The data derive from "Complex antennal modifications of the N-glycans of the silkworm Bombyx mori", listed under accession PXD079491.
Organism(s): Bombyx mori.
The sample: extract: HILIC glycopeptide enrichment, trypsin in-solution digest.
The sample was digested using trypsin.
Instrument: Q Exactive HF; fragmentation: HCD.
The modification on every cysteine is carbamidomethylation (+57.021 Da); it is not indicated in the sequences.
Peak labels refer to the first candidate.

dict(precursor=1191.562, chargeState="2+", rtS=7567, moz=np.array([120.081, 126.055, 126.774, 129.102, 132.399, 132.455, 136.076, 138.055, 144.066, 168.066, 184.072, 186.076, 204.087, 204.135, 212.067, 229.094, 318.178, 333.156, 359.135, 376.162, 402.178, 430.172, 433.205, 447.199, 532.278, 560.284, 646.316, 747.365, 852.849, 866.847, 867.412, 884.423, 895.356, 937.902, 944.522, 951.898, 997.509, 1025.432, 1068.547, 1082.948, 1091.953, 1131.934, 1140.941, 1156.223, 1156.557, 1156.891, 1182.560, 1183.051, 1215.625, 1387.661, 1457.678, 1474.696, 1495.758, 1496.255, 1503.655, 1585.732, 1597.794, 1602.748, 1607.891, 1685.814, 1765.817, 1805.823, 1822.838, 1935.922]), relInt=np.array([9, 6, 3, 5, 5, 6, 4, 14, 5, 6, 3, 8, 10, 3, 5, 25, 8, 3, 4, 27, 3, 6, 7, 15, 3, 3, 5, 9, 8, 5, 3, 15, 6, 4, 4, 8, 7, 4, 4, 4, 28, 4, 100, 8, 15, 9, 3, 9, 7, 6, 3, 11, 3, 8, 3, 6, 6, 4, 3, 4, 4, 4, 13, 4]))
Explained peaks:
ion	m/z
y2 +GK	204.14
y3 +N	318.18
y4 +D	433.21
y5 +V	532.28
y6 +N	646.32
y7 +T	747.37
y8 +H	884.42
y9 +L	997.51
y10 +A	1068.55
y11 +F	1215.63
y13 +GD	1387.66
y14 +S	1474.70
y15 +Q	1602.75
y16 +Y	1765.82
y17 +G	1822.84
y18 +L	1935.92
b2 +NN	229.09
b3 +F	376.16
b4 +A	447.20
b5 +L	560.28
y1-H2O	129.10
y14-NH3	1457.68
y15-NH3	1585.73
y17-NH3	1805.82
b2-NH3	212.07
b3-NH3	359.14
b4-NH3	430.17
p-H2O++	1182.56
p-NH3++	1183.05
NFA internal	333.16
immonium F	120.08
immonium Y	136.08
Proposed sequence: NNFALGYQSGDFALHTNVDNGK
How sure: 99%
Other contenders: n/a
Modified residues: none
Molecular formula: C104H152N30O35
Intensity explained: 44%
From protein: Voltage-dependent anion-selective channel protein 3 (101739703, A0A8R2APP9)
Location: 250-271
Measured neutral mass: 2381.109 Da
Order taken from the database: G10-D11, G21-K22